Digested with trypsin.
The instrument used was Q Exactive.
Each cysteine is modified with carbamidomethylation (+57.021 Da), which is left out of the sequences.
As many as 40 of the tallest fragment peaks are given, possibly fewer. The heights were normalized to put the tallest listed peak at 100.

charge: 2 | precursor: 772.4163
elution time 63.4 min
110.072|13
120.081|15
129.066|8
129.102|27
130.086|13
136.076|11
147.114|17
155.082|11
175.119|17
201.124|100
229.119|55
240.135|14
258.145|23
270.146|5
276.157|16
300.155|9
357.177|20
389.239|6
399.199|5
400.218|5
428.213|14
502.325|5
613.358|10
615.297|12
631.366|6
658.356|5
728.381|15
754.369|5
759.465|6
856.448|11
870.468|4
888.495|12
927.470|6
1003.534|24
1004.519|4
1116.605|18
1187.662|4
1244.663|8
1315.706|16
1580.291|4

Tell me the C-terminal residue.
K (lysine).

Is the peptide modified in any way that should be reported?
No, none.

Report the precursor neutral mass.
(m/z − 1.00728) × 2 = 1542.818 Da.

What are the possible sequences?
1) DLAGALDEKELIEK, probability 99%

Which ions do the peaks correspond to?
a2	201.124
b2	229.119
y1-H2O	129.102
y8	1003.534
y2-H2O	258.145
b4	357.177
y9	1116.605
y1	147.114
y12	1315.706
y2	276.157
b5	428.213
y1-NH3	130.086
y7	888.495
y5-H2O	613.358
b3	300.155
internal AG	129.066
y11	1244.663
y6	759.465
y5	631.366
y3	389.239
a5	400.218
y4	502.325
y12++	658.356
y10	1187.662

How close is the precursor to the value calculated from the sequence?
Since the calculated m/z is 772.4143, the error works out to +2.6 ppm.

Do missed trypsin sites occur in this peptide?
Cleavage was missed after K9, for a total of 1.

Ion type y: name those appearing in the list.
y1, y2, y3, y4, y5, y6, y7, y8, y9, y10, y11 and y12.

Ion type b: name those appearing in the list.
b2, b3, b4 and b5.